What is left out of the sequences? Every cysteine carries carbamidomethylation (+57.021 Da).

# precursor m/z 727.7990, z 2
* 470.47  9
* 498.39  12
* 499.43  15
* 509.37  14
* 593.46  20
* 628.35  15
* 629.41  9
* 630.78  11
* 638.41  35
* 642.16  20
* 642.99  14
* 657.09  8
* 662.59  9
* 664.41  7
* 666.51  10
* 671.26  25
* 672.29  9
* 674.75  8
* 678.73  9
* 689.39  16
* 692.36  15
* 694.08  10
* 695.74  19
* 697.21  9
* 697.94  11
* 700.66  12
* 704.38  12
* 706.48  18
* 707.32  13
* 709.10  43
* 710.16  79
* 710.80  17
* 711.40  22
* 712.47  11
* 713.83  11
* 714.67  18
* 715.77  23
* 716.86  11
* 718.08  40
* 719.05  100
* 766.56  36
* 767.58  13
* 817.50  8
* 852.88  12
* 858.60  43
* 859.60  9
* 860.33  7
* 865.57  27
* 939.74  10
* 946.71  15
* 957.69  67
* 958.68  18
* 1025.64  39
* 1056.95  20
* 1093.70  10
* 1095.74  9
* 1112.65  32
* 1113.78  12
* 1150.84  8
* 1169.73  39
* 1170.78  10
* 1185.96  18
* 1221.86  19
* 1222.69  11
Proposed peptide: DGLGSCVQECDSK [very strong, 99%]
Modifications: only the fixed ones
Monoisotopic mass: 1453.5813 Da
Precursor mass error: +1.4 ppm
Precursor neutral mass: 1453.583 Da
Residues the ladder does not order: D1-G2, C10-K13
Explained peaks:
| m/z | ion |
|---|---|
| 509.37 | y4 |
| 638.41 | y5 |
| 642.16 | y11 2+ |
| 719.05 | prec-H2O 2+ |
| 766.56 | y6 |
| 767.58 | y6 isotope |
| 817.50 | b8 |
| 865.57 | y7 |
| 946.71 | b9 |
| 1025.64 | y8 |
| 1112.65 | y9 |
| 1113.78 | y9 isotope |
| 1169.73 | y10 |
| 1170.78 | y10 isotope |

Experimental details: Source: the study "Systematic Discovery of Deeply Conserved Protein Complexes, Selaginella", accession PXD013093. Sample source (organism): Selaginella moellendorffii. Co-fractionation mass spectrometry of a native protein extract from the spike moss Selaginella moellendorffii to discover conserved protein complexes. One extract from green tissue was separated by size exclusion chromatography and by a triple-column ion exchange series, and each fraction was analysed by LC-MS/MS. Sample conditions: run type: fraction series; material: green tissue; extract: native protein extract, size exclusion chromatography; fraction: SEC fraction 30. Digested with trypsin. Mass spectrometer: Orbitrap Fusion Lumos. Fragment masses are of low resolution, good to about 0.5 m/z.